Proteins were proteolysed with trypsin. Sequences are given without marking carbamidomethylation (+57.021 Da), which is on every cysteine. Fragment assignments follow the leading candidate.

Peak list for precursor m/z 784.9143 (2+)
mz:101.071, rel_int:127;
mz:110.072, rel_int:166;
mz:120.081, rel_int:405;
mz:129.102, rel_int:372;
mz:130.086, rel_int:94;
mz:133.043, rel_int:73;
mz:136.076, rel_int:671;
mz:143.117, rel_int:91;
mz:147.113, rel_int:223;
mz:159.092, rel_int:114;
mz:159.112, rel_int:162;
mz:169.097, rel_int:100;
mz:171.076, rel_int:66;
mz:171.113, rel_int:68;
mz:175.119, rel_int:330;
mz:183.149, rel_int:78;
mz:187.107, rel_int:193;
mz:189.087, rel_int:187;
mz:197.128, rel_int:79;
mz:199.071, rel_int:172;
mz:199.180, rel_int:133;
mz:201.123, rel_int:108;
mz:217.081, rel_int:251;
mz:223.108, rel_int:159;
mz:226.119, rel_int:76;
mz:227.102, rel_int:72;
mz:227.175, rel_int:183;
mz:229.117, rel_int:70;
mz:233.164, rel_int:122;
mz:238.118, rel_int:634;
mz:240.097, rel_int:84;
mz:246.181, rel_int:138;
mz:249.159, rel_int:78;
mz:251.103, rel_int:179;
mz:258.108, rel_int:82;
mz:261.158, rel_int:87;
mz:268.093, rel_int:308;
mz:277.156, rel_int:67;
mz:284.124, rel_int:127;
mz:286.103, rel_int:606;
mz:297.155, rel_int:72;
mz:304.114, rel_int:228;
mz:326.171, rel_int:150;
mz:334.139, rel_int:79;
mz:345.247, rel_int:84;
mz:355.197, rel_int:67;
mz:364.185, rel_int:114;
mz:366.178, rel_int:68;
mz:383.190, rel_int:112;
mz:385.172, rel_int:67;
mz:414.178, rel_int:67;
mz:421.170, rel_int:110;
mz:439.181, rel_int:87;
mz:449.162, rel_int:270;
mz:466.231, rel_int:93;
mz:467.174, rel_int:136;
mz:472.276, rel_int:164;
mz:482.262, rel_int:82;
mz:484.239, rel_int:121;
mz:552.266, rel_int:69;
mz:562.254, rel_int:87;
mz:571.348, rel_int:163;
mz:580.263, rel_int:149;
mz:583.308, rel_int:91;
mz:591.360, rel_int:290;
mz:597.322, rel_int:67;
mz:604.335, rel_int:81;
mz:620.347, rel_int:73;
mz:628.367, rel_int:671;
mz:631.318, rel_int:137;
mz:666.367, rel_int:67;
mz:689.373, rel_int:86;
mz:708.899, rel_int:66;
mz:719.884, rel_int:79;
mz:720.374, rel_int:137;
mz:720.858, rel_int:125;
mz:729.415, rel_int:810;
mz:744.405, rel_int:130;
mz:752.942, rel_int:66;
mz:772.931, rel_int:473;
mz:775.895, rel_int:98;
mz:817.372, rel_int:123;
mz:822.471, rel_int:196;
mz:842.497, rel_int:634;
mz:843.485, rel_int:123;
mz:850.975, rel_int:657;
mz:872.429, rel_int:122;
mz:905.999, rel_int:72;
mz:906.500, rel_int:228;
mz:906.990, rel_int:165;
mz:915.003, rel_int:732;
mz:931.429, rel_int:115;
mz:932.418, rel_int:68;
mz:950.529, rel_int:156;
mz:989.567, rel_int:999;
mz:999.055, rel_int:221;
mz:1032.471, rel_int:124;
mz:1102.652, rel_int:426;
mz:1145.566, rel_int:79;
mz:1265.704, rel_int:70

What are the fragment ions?
- y9, 989.567
- y7, 729.415
- Y immonium, 136.076
- y6, 628.367
- y8, 842.497
- b3-18, 286.103
- y10, 1102.652
- F immonium, 120.081
- y1-18, 129.102
- b4-18, 449.162
- b2, 217.081
- b3, 304.114
- y1, 147.113
- a2, 189.087
- int. SY, 251.103
- b2-18, 199.071
- y5, 571.348
- int. SY-28, 223.108
- int. PEV, 326.171
- b5, 580.263
- y2, 246.181
- b4, 467.174
- int. GPE, 284.124
- int. LF-28, 233.164
- int. SYL, 364.185
- int. GPEV, 383.190
- int. EV-28, 201.123
- y1-17, 130.086
- b5-18, 562.254
- int. LF, 261.158
- a4, 439.181
- y3, 345.247
- int. YL-28, 249.159
- int. PE, 227.102
- y11, 1265.704
- int. EV, 229.117
- a5, 552.266
- int. YL, 277.156
- int. TGPE, 385.172

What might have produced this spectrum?
DTSYLFITGPEVVK
Confidence: 0.99

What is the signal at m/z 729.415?
The peak at m/z 729.415 belongs to y7, i.e. the last 7 residues (TGPEVVK), charge 1+.